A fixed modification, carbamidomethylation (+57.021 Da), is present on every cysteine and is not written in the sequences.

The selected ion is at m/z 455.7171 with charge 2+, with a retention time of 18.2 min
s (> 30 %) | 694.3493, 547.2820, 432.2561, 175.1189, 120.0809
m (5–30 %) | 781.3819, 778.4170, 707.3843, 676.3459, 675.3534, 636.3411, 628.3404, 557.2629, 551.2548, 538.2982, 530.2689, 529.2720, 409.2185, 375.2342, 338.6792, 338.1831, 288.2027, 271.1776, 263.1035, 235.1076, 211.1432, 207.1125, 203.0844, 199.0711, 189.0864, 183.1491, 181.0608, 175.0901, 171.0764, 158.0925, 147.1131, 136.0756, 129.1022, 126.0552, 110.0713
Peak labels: {"y4": 432.2561, "y5": 547.2820, "immonium F": 120.0809, "y1": 175.1189, "y6": 694.3493, "int(SF-CO)": 207.1125, "a2": 189.0864, "y5-H2O": 529.2720, "b2-H2O": 199.0711, "y3": 375.2342, "y7": 781.3819, "int(SF)": 235.1076, "y2": 288.2027, "int(FD)": 263.1035, "y2-NH3": 271.1776, "y1-NH3": 158.0925, "y6-H2O": 676.3459}
Assignment: ESFDGSIR (prob. 99%)
Chemical formula: C38H59N11O15; Calculated mass: 909.4192 Da; Mass error: +0.5 ppm; Share of listed intensity explained: 69%; Backbone bonds with an ion: 7 of 7; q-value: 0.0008; Protein's organism: Bos taurus

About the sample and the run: The sample under study is from Bos taurus. Digested with trypsin. Fragmentation was carried out by HCD, with Q Exactive HF as the instrument.